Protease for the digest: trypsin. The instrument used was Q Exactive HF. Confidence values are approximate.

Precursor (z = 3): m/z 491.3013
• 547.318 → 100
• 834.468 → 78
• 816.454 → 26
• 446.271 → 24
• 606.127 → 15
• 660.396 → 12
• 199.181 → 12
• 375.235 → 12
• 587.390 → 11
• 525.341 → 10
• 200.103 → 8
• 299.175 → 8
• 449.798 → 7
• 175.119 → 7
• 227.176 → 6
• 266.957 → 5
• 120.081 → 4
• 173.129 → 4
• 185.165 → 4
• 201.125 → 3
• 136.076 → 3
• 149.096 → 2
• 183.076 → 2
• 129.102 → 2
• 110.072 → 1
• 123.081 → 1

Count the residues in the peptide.
Length: 14 residues.

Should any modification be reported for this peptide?
No.

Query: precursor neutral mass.
1470.882 Da, obtained as 3 × (m/z − 1.00728).

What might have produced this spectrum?
LIAQVISSLTASLR [99%]

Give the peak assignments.
y1 = 175.119, y3 = 375.235, y4 = 446.271, y5 = 547.318, y6 = 660.396, y8 = 834.468, b2 = 227.176, b5 = 525.341, y8-18 = 816.454, a2 = 199.181, internal IS-28 = 173.129, internal AQ = 200.103, internal IS = 201.125

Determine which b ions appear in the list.
b2 and b5.

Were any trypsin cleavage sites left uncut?
None present.

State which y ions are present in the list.
y1, y3, y4, y5, y6 and y8.